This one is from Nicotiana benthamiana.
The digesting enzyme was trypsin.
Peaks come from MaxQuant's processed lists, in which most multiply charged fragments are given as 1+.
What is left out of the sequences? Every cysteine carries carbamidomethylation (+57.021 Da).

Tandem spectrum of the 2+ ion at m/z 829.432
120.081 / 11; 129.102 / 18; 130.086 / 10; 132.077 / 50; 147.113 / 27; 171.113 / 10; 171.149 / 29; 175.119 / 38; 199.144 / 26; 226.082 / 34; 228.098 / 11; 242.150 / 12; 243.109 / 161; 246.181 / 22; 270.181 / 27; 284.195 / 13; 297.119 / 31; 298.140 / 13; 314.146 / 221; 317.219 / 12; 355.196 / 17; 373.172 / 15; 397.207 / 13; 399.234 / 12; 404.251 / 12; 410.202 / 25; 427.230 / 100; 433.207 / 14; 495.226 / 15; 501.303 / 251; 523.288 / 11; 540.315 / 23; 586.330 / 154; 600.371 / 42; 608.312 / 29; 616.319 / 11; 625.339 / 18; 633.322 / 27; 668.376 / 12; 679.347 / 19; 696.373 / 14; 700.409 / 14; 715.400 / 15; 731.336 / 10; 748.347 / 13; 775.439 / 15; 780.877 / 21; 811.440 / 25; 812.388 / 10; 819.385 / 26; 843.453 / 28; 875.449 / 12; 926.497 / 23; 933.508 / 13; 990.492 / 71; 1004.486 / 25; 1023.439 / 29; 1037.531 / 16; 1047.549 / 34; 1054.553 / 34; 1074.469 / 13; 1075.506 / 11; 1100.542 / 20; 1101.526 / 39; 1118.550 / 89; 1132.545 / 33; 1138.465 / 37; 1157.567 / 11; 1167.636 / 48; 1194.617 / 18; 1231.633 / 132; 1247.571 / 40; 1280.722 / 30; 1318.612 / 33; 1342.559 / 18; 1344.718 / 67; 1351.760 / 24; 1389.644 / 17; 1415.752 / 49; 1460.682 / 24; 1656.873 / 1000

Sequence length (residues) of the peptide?
Number of residues: 15.

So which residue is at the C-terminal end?
Lysine (K)

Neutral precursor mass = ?
The m/z less the proton mass (1.00728), all multiplied by 2, is 1656.849 Da.

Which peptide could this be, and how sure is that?
NQALLQM[Oxidation]QDVPSAVK (0.99)

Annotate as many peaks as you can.
501.303 (y5) | 314.146 (b3) | 243.109 (b2) | 1231.633 (y11) | 427.230 (b4) | 1118.550 (y10) | 990.492 (y9) | 1344.718 (y12) | 1415.752 (y13) | 1167.636 (y11-CH4SO) | 600.371 (y6) | 1101.526 (y10-NH3) | 226.082 (b2-NH3) | 1054.553 (y10-CH4SO) | 297.119 (b3-NH3) | 1280.722 (y12-CH4SO) | 843.453 (y8) | 147.113 (y1) | 410.202 (b4-NH3) | 1351.760 (y13-CH4SO) | 926.497 (y9-CH4SO) | 540.315 (b5) | 246.181 (y2) | 1100.542 (y10-H2O) | 129.102 (y1-H2O) | 355.196 (int VPSA) | 715.400 (y7) | 399.234 (a4) | 404.251 (y4) | 668.376 (b6) | 317.219 (y3) | 242.150 (int LQ) | 1157.567 (b10) | 616.319 (y11++) | 523.288 (b5-NH3) | 130.086 (y1-NH3) | 171.113 (int AV)

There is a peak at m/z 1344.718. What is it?
m/z 1344.718 is identified as y12, representing the last 12 residues (LLQMQDVPSAVK), charge 1+.

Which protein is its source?
Polypyrimidine tract-binding protein homolog 3-like (LOC104219487, A0A1U7VPZ9, Nicotiana sylvestris), residues 42 to 56 (shared; other genes: 1).